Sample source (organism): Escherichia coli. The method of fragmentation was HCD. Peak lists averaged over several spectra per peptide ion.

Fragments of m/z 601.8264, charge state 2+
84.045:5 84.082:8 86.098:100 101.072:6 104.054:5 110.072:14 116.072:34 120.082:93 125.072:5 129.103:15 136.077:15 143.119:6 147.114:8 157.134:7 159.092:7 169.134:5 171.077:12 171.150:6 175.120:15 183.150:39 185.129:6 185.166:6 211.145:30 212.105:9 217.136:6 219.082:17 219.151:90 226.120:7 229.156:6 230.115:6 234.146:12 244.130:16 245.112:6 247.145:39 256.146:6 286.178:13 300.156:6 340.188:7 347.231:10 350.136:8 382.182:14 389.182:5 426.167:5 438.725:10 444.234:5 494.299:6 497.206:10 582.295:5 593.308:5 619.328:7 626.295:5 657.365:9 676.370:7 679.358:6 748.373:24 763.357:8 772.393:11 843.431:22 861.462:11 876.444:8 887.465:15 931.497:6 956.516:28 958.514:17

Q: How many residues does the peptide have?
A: Its length is 10 residues.

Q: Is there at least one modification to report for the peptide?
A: No, there is none to report.

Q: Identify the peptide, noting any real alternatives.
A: FVIADYFISK
Match confidence: confident, 99%

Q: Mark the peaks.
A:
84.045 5 ?
84.082 8 imm K-NH3
86.098 100 imm L/I
101.072 6 ?
104.054 5 ?
110.072 14 ?
116.072 34 ?
120.082 93 imm F
125.072 5 ?
129.103 15 y1-H2O
136.077 15 imm Y
143.119 6 ?
147.114 8 y1
157.134 7 internal IA-CO
159.092 7 ?
169.134 5 ?
171.077 12 ?
171.150 6 ?
175.120 15 ?
183.150 39 ?
185.129 6 internal IA
185.166 6 ?
211.145 30 ?
212.105 9 ?
217.136 6 ?
219.082 17 ?
219.151 90 a2
226.120 7 ?
229.156 6 ?
230.115 6 ?
234.146 12 y2
244.130 16 ?
245.112 6 ?
247.145 39 b2
256.146 6 ?
286.178 13 ?
300.156 6 internal IAD
340.188 7 ?
347.231 10 y3
350.136 8 internal ADY
382.182 14 ?
389.182 5 ?
426.167 5 internal DYF
438.725 10 ?
444.234 5 ?
494.299 6 y4
497.206 10 internal ADYF
582.295 5 ?
593.308 5 ?
619.328 7 ?
626.295 5 ?
657.365 9 y5
676.370 7 ?
679.358 6 ?
748.373 24 ?
763.357 8 ?
772.393 11 y6
843.431 22 y7
861.462 11 ?
876.444 8 ?
887.465 15 ?
931.497 6 ?
956.516 28 y8
958.514 17 ?